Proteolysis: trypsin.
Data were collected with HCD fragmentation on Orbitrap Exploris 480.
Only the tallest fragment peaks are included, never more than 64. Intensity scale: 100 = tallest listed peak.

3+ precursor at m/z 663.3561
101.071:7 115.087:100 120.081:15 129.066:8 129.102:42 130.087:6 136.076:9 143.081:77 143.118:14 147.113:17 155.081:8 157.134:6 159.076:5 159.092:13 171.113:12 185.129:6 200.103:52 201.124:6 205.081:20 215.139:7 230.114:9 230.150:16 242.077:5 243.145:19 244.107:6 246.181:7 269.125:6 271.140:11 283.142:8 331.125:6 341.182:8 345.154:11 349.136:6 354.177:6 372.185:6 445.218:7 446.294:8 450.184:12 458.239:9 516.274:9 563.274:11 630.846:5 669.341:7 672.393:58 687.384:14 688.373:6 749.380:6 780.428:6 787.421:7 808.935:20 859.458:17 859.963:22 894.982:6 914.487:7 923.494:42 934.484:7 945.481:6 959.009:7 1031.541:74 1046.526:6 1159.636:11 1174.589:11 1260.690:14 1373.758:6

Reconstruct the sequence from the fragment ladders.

Precursor m/z 663.3561, charge 3+, neutral mass 1987.046 Da.

y series from the C-terminal end, starting value H2O + H+ (19.018):
y1 147.113: +128.095 = K
y2 246.181: +99.068 = V
y4 446.294: +200.113 = maybe L/I + S, or T + V; order not shown
y6 672.393: +226.099 = maybe E + P; order not shown
y7 787.421: +115.028 = D
y8 934.484: +147.063 = F
y9 1031.541: +97.057 = P
y10 1159.636: +128.095 = K
y11 1260.690: +101.054 = T
y12 1373.758: +113.068 = L/I
Difference between MH+ and the last y ion: 614.30 = an unresolved gap

b fragments, read from the N-terminus, starting with one proton (1.007):
b2 143.081: +142.074 = tentatively A + A
b3 200.103: +57.022 = G
b4 271.140: +71.037 = A
b5 372.185: +101.045 = T

The complement of y 1373.758 lies 243.12 from b 372.185: maybe D + K, or G + W, or R + S; order not shown

The steps fix {142.074}GAT{243.12}LTKPFD{226.099}{200.113}VK, where a mass stands for residues that they leave open. I and L are not distinguished.

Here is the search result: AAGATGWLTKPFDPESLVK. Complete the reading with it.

- AA: calculated 142.074, observed 142.074
- GW: calculated 243.101, observed 243.12
- PE: calculated 226.095, observed 226.099
- SL: calculated 200.116, observed 200.113
Peptide mass: 1987.041 Da (calculated).

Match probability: 0.99
Marked peaks: a2 at 115.087 | b2 at 143.081 | y9 at 1031.541 | y6 at 672.393 | b3 at 200.103 | y1-H2O at 129.102 | y17++ at 923.494 | y15++ 13C at 859.963 | y14++ at 808.935 | a4 at 243.145 | y1 at 147.113 | y15++ at 859.458 | internal TK at 230.150 | immonium F at 120.081 | y11 at 1260.690 | y12++ at 687.384 | immonium W at 159.092 | b4 at 271.140 | y10 at 1159.636 | internal TGW at 345.154 | internal TGWL at 458.239 | internal GAT at 230.114 | y9++ at 516.274 | y4 at 446.294 | internal AG at 129.066 | y4-NH3++ at 215.139 | y2 at 246.181 | y7 at 787.421 | y8 at 934.484 | internal AG-CO at 101.071 | y17-H2O++ at 914.487 | y18++ at 959.009 | b5-H2O at 354.177 | y13++ at 780.428 | y12 at 1373.758 | y16++ at 894.982 | b5 at 372.185 | y1-NH3 at 130.087 | internal SL at 201.124 | internal GW at 244.107 | internal TG at 159.076 | y11++ at 630.846